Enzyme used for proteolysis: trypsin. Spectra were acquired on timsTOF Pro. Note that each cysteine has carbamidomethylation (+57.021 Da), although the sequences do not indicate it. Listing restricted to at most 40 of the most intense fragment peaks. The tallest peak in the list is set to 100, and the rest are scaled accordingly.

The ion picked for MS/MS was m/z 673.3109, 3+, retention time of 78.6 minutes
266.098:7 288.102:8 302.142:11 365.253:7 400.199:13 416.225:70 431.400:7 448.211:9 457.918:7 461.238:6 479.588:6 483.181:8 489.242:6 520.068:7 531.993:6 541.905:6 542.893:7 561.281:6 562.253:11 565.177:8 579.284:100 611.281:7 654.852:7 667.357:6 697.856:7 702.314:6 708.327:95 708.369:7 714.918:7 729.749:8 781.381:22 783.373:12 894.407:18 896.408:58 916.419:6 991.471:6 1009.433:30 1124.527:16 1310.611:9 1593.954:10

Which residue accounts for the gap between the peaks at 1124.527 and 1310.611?
Observed difference: 186.084. Matching residue: tryptophan (W). Residue mass: 186.079.

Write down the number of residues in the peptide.
Residue count: 17.

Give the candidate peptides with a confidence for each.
{"KYGFDGLDLDWEYPGSR": "firm"}

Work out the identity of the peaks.
y3-NH3+ = 302.142 | y4+ = 416.225 | y5-H2O+ = 561.281 | y5-NH3+ = 562.253 | y5+ = 579.284 | b5+ = 611.281 | y6+ = 708.327 | b7+ = 781.381 | y7+ = 894.407 | b8+ = 896.408 | b9-H2O+ = 991.471 | y8+ = 1009.433 | b10+ = 1124.527 | b11+ = 1310.611

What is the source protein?
chitinase (LOC113094771, A0A6P6P5G7, Carassius auratus), residues 130 to 146 (shared; other genes: 1).

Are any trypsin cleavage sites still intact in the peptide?
Uncut after K1; total 1.

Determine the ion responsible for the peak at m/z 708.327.
The peak at m/z 708.327 comes from y6+, that is, the last 6 residues (EYPGSR), charge 1+.